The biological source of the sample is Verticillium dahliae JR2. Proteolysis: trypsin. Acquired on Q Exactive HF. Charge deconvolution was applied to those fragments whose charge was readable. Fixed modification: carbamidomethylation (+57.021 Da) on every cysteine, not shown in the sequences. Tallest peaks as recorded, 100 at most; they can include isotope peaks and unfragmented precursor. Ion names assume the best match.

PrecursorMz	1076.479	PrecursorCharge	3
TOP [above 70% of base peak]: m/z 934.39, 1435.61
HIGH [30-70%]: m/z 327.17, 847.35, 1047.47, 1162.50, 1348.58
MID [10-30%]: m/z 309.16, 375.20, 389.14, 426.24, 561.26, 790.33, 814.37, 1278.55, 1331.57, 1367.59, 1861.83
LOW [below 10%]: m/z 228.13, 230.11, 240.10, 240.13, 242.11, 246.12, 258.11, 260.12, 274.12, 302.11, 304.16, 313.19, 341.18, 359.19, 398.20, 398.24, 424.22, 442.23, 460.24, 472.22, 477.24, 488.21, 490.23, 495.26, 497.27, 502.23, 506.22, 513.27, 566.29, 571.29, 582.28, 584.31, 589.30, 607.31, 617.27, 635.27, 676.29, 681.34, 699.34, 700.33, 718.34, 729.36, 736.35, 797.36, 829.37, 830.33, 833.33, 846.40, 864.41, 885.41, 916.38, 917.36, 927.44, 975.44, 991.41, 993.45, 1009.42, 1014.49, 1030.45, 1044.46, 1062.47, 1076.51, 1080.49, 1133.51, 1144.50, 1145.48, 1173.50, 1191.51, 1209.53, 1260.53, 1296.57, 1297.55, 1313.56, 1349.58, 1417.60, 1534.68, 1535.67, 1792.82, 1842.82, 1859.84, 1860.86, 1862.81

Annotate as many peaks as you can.
  228.13 internal QV
  230.11 internal TQ
  240.10 internal EQ-H2O
  242.11 b3-H2O
  246.12 internal SW-CO
  258.11 internal EQ
  260.12 b3
  274.12 internal SW
  302.11 internal WD
  304.16 y2
  309.16 internal PTQ-H2O
  327.17 internal PTQ
  341.18 b4-H2O
  359.19 b4
  375.20 y3
  389.14 internal SWD
  426.24 internal PTQV
  442.23 b5-H2O
  460.24 b5
  472.22 y4-H2O
  477.24 internal VTFE
  488.21 internal VSWD
  490.23 y4
  502.23 internal SWDI
  506.22 internal TFEQ
  513.27 internal PTQVS
  561.26 y5
  589.30 b6-H2O
  607.31 b6
  676.29 y6
  718.34 b7-H2O
  736.35 b7
  790.33 y7
  830.33 y8-NH3
  846.40 b8-H2O
  847.35 y8
  864.41 b8
  916.38 y9-H2O
  917.36 y9-NH3
  934.39 y9
  975.44 b9-H2O
  993.45 b9
  1030.45 y10-NH3
  1047.47 y10
  1062.47 b10-H2O
  1080.49 b10
  1144.50 y11-H2O
  1145.48 y11-NH3
  1162.50 y11
  1173.50 y22-H2O++
  1191.51 b11-H2O
  1209.53 b11
  1278.55 b12-H2O
  1296.57 b12
  1348.58 y12
  1349.58 y12 13C
  1367.59 b13
  1417.60 y13-H2O
  1435.61 y13
  1534.68 y14
  1792.82 b17
  1842.82 y17-H2O
  1861.83 b18-H2O

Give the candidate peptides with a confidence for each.
TGTVTFEQESESAPTQVSWDISGNDADAER - firm

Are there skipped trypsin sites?
None.

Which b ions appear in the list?
b3, b4, b5, b6, b7, b8, b9, b10, b11, b12, b13 and b17.

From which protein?
Superoxide dismutase [Cu-Zn] (BJF96_g5257, A0A2J8E0L2), residues 15 to 44.